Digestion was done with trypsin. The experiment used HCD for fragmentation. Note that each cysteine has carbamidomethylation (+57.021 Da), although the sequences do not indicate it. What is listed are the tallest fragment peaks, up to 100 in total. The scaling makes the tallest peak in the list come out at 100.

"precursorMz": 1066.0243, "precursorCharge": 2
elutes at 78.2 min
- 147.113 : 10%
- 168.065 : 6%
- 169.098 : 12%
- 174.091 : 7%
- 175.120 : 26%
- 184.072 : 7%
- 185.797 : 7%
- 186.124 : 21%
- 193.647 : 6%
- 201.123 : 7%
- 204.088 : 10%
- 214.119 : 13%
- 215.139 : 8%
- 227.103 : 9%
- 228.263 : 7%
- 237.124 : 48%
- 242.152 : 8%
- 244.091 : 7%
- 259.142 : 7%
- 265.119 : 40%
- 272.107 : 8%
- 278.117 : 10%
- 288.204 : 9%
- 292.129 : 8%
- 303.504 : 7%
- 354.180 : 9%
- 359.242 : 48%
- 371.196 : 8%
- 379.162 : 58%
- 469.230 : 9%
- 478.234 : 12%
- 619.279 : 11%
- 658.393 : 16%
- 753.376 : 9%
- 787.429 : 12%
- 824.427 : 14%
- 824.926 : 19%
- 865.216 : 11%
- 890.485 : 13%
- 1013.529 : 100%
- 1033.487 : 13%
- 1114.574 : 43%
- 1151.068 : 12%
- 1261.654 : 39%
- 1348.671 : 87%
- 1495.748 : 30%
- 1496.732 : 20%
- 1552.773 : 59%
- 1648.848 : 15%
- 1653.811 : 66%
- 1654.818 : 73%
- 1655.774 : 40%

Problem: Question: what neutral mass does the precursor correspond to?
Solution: Mass (neutral) 2130.034 Da, computed as (m/z − 1.00728) × 2.

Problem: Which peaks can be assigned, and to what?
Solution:
m/z 175.120: y1
m/z 186.124: NV-CO internal
m/z 201.123: VT internal
m/z 214.119: NV internal
m/z 227.103: PE internal
m/z 237.124: a2
m/z 265.119: b2
m/z 278.117: YN internal
m/z 288.204: y2
m/z 292.129: GFS internal
m/z 359.242: y3
m/z 371.196: IADA internal
m/z 379.162: b3
m/z 469.230: PEEI internal
m/z 478.234: b4
m/z 619.279: b6-NH3
m/z 658.393: y6
m/z 787.429: y7
m/z 1013.529: y9
m/z 1114.574: y10
m/z 1261.654: y11
m/z 1348.671: y12
m/z 1495.748: y13
m/z 1552.773: y14
m/z 1653.811: y15
m/z 1654.818: y15 iso1

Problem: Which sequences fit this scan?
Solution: TYNVTGFSFTPEEIADAIR
Match confidence: very strong, 99%

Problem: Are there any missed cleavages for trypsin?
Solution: No, none.

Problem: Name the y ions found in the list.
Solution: y1, y2, y3, y6, y7, y9, y10, y11, y12, y13, y14 and y15.

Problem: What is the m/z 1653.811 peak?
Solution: The annotation at m/z 1653.811 is y15, which stands for the last 15 residues (TGFSFTPEEIADAIR), charge 1+.